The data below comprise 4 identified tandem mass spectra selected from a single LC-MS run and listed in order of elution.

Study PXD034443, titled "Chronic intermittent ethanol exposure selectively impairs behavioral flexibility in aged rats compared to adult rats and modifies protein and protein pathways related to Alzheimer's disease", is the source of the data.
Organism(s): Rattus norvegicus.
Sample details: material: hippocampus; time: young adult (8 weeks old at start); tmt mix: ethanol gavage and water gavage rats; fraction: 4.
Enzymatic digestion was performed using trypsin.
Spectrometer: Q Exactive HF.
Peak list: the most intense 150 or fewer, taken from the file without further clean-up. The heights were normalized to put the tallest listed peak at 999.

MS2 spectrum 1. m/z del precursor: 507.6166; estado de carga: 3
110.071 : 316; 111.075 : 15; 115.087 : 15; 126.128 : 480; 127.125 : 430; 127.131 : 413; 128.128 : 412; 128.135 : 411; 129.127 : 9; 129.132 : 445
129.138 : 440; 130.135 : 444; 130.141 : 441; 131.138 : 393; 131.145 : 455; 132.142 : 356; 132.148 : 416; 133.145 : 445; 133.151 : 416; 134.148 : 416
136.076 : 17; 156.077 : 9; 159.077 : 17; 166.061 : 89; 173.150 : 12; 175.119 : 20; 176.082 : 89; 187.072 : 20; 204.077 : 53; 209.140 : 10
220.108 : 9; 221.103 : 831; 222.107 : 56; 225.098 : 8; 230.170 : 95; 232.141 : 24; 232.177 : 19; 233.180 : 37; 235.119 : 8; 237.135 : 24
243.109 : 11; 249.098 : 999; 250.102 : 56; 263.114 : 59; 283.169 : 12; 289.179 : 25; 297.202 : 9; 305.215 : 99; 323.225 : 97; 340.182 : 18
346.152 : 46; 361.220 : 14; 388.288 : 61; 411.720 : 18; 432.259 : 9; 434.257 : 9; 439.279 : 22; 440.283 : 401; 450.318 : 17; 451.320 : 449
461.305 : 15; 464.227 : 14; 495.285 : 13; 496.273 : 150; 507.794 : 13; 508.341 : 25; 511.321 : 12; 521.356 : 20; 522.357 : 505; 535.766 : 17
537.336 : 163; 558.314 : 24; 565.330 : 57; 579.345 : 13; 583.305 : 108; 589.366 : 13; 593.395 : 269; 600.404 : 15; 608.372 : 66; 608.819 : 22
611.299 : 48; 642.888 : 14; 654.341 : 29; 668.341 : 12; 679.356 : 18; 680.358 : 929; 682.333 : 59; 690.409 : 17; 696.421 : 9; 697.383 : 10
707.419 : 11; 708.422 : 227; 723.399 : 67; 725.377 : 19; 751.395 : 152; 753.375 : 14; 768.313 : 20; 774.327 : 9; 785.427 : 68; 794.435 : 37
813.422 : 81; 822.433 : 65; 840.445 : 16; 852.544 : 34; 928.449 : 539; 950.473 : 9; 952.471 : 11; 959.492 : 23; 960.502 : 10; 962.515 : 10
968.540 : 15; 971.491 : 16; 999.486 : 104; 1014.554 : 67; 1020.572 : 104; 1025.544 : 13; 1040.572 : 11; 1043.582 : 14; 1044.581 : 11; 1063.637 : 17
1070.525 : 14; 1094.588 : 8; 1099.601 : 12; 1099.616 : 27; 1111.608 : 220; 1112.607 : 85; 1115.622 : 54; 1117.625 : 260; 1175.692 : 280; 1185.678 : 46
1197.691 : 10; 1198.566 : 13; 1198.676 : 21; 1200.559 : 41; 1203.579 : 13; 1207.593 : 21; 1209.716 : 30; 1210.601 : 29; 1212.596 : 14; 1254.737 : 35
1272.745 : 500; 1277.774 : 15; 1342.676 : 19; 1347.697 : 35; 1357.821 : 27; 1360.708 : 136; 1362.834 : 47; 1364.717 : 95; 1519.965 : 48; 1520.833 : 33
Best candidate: [+304.2071]-E[-18.0106]HPYDAAK[+304.2071] (strong)
Peaks accounted for: 110.071 [imm H]; 111.075 [imm H M+1]; 126.128 [tag reporter]; 127.125 [tag reporter]; 127.131 [tag reporter]; 128.128 [tag reporter]; 128.135 [tag reporter]; 129.127 [tag reporter]; 129.132 [tag reporter]; 129.138 [tag reporter]; 130.135 [tag reporter]; 130.141 [tag reporter]; 131.138 [tag reporter]; 131.145 [tag reporter]; 132.142 [tag reporter]; 132.148 [tag reporter]; 133.145 [tag reporter]; 133.151 [tag reporter]; 134.148 [tag reporter]; 136.076 [imm Y]; 297.202 [y3^2]; 305.215 [cleaved tag]; 451.320 [y1]; 522.357 [y2]; 535.766 [b7^2]; 593.395 [y3]; 690.409 [y4-H2O]; 708.422 [y4]; 785.427 [a4]; 813.422 [b4]; 928.449 [b5]; 968.540 [y6]; 971.491 [a6]; 999.486 [b6]; 1070.525 [b7]; 1520.833 [precursor]

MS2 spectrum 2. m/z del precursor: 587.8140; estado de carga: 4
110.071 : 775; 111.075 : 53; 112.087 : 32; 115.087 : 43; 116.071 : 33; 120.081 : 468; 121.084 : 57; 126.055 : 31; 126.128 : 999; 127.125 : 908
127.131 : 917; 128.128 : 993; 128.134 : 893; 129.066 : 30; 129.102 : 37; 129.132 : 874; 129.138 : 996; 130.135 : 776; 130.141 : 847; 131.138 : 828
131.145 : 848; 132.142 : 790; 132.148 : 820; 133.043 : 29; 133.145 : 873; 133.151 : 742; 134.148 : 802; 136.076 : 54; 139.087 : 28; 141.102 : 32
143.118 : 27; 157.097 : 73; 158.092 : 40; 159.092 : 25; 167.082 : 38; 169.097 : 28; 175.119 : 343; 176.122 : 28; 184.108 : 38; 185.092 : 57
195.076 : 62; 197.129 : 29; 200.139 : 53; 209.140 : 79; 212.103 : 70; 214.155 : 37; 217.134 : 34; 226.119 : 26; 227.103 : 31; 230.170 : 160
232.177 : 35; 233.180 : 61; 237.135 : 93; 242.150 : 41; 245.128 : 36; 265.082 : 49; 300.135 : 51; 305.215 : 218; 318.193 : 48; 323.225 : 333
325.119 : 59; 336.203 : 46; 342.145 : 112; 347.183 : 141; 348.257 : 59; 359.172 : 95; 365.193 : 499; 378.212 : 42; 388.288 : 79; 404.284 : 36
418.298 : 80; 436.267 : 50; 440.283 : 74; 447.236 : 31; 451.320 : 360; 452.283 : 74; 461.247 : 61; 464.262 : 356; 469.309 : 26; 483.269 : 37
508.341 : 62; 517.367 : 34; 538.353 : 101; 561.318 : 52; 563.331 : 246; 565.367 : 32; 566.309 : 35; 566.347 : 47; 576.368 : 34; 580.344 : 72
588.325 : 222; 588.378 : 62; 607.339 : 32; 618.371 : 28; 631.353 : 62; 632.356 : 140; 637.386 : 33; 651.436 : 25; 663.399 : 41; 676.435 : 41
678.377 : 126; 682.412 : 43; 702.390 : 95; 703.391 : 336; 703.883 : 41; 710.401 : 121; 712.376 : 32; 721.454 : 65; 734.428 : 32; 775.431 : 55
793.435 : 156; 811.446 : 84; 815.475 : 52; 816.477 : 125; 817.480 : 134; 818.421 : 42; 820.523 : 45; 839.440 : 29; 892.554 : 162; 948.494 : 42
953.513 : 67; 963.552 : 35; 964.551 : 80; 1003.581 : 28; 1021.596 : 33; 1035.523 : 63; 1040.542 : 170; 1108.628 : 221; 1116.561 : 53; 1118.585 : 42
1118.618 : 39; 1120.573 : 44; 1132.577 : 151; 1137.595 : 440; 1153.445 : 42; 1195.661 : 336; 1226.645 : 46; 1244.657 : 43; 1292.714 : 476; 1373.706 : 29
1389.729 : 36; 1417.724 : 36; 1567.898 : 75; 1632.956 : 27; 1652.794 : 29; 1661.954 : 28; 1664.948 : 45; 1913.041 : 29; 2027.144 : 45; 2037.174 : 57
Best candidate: NLHVVFTMNPSSEGLK[+304.2071]DR (very strong)
Peaks accounted for: 110.071 [imm H]; 111.075 [imm H M+1]; 112.087 [imm R-NH3]; 120.081 [imm F]; 121.084 [imm F M+1]; 126.128 [tag reporter]; 127.125 [tag reporter]; 127.131 [tag reporter]; 128.128 [tag reporter]; 128.134 [tag reporter]; 129.132 [tag reporter]; 129.138 [tag reporter]; 130.135 [tag reporter]; 130.141 [tag reporter]; 131.138 [tag reporter]; 131.145 [tag reporter]; 132.142 [tag reporter]; 132.148 [tag reporter]; 133.145 [tag reporter]; 133.151 [tag reporter]; 134.148 [tag reporter]; 157.097 [int PS-CO]; 158.092 [y1-NH3]; 167.082 [int PS-H2O]; 175.119 [y1]; 176.122 [y1 M+1]; 184.108 [int NP-CO]; 185.092 [int PS]; 200.139 [a2]; 209.140 [int HV-CO]; 212.103 [int NP]; 237.135 [int HV]; 305.215 [cleaved tag]; 336.203 [int HVV]; 347.183 [b3-H2O]; 365.193 [b3]; 436.267 [a4]; 447.236 [b4-NH3]; 464.262 [b4]; 483.269 [int HVVF]; 563.331 [b5]; 703.883 [y10^2]; 710.401 [b6]; 793.435 [b7-H2O]; 811.446 [b7]; 892.554 [y5]; 1003.581 [y6-H2O]; 1021.596 [y6]; 1108.628 [y7]; 1195.661 [y8]; 1292.714 [y9]; 1389.729 [y10-NH3]

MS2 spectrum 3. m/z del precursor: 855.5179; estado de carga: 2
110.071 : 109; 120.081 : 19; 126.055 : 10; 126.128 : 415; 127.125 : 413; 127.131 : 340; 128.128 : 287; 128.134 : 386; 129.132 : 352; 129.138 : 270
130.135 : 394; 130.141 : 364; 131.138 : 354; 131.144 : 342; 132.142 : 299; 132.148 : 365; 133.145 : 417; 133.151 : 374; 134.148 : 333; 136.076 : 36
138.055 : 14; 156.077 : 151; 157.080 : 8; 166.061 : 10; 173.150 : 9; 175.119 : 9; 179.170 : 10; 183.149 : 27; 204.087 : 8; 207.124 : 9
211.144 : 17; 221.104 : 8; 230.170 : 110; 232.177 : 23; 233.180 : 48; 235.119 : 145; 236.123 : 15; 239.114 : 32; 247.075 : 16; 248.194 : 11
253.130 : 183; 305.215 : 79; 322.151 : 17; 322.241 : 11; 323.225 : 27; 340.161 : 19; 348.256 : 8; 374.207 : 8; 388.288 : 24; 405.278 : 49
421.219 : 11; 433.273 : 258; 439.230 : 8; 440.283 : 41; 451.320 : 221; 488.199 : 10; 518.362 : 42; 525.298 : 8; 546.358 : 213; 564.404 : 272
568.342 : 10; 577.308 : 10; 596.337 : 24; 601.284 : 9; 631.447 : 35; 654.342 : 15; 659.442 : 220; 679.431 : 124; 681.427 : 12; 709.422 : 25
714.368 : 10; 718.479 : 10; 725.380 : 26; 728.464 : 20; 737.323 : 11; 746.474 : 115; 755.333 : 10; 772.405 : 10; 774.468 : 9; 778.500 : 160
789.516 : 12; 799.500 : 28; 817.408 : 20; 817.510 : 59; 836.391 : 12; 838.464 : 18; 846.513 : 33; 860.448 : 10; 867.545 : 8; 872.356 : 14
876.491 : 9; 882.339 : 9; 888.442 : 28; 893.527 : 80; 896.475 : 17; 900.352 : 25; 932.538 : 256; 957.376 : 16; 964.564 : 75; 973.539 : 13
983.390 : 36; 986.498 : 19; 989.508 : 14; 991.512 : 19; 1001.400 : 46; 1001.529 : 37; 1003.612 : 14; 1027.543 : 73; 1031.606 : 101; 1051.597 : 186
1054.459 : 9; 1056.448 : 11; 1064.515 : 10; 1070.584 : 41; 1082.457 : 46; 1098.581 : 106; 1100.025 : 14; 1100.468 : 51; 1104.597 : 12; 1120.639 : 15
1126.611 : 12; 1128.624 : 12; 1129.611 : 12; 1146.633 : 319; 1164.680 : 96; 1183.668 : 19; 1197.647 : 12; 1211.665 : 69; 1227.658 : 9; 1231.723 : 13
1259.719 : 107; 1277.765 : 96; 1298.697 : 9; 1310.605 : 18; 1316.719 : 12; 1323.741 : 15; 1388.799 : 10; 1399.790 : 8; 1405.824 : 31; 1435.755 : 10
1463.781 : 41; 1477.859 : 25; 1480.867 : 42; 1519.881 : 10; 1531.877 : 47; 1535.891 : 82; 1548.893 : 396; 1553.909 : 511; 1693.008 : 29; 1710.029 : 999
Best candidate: [+304.2071]-QLLSADVDIK[+304.2071] (very strong)
Peaks accounted for: 126.128 [tag reporter]; 127.125 [tag reporter]; 127.131 [tag reporter]; 128.128 [tag reporter]; 128.134 [tag reporter]; 129.132 [tag reporter]; 129.138 [tag reporter]; 130.135 [tag reporter]; 130.141 [tag reporter]; 131.138 [tag reporter]; 131.144 [tag reporter]; 132.142 [tag reporter]; 132.148 [tag reporter]; 133.145 [tag reporter]; 133.151 [tag reporter]; 134.148 [tag reporter]; 305.215 [cleaved tag]; 405.278 [a1]; 433.273 [b1]; 451.320 [y1]; 518.362 [a2]; 546.358 [b2]; 564.404 [y2]; 631.447 [a3]; 659.442 [b3]; 679.431 [y3]; 718.479 [a4]; 728.464 [b4-H2O]; 746.474 [b4]; 778.500 [y4]; 789.516 [a5]; 799.500 [b5-H2O]; 817.510 [b5]; 846.513 [precursor-H2O^2]; 893.527 [y5]; 932.538 [b6]; 964.564 [y6]; 1003.612 [a7]; 1031.606 [b7]; 1051.597 [y7]; 1128.624 [b8-H2O]; 1129.611 [b8-NH3]; 1146.633 [b8]; 1164.680 [y8]; 1231.723 [a9]; 1259.719 [b9]; 1277.765 [y9]; 1710.029 [precursor]

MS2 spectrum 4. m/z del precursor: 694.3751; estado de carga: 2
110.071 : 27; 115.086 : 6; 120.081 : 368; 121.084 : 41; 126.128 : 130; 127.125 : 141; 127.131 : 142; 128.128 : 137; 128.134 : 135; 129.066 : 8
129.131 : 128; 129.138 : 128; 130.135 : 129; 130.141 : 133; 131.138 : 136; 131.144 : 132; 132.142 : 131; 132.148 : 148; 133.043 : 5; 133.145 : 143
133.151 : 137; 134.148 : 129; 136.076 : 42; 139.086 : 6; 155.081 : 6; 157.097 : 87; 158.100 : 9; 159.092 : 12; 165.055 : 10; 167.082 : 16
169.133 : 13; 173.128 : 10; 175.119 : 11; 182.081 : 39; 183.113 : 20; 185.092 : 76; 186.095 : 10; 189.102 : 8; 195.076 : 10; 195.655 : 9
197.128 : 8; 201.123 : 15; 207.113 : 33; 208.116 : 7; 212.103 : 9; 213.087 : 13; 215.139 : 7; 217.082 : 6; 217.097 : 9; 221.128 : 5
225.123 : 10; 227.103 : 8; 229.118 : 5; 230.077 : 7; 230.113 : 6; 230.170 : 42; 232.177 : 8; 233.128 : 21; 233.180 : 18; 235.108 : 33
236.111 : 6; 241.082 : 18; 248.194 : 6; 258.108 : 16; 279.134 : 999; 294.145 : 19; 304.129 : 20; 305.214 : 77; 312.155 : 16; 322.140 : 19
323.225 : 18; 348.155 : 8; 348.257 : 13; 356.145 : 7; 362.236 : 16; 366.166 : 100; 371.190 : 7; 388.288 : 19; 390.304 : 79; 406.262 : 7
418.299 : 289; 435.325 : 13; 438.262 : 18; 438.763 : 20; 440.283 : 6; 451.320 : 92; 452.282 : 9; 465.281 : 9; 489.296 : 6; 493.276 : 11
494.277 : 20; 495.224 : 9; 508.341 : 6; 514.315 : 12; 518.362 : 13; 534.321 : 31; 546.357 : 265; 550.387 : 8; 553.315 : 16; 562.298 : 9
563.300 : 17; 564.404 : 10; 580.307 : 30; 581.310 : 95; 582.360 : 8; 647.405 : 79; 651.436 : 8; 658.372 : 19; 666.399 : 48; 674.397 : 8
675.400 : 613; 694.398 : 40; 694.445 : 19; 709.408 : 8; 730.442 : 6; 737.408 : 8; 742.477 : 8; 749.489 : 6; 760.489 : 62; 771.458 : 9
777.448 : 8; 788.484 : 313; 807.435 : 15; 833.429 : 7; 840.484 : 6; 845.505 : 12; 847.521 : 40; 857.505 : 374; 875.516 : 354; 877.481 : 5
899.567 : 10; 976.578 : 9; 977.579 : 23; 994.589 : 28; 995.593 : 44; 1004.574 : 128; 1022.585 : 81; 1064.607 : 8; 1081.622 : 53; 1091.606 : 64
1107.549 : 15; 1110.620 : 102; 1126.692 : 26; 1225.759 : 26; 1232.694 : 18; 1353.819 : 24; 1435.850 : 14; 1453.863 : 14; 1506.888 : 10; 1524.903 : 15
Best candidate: [+304.2071]-IQELSFSPY (very strong)
Peaks accounted for: 120.081 [imm F]; 121.084 [imm F M+1]; 126.128 [tag reporter]; 127.125 [tag reporter]; 127.131 [tag reporter]; 128.128 [tag reporter]; 128.134 [tag reporter]; 129.131 [tag reporter]; 129.138 [tag reporter]; 130.135 [tag reporter]; 130.141 [tag reporter]; 131.138 [tag reporter]; 131.144 [tag reporter]; 132.142 [tag reporter]; 132.148 [tag reporter]; 133.145 [tag reporter]; 133.151 [tag reporter]; 134.148 [tag reporter]; 136.076 [imm Y]; 157.097 [int SP-CO]; 158.100 [int SP-CO M+1]; 167.082 [int SP-H2O]; 173.128 [int LS-CO]; 182.081 [y1]; 183.113 [int LS-H2O]; 185.092 [int SP]; 186.095 [int SP M+1]; 201.123 [int LS]; 207.113 [int SF-CO]; 208.116 [int SF-CO M+1]; 217.097 [int SF-H2O]; 230.113 [int QE-CO]; 235.108 [int SF]; 236.111 [int SF M+1]; 258.108 [int QE]; 279.134 [y2]; 304.129 [int SFS-H2O]; 305.214 [cleaved tag]; 322.140 [int SFS]; 348.155 [y3-H2O]; 366.166 [y3]; 371.190 [int QEL]; 390.304 [a1]; 418.299 [b1]; 495.224 [y4-H2O]; 518.362 [a2]; 546.357 [b2]; 647.405 [a3]; 658.372 [b3-NH3]; 675.400 [b3]; 760.489 [a4]; 771.458 [b4-NH3]; 788.484 [b4]; 847.521 [a5]; 857.505 [b5-H2O]; 875.516 [b5]; 994.589 [a6]; 1004.574 [b6-H2O]; 1022.585 [b6]; 1091.606 [b7-H2O]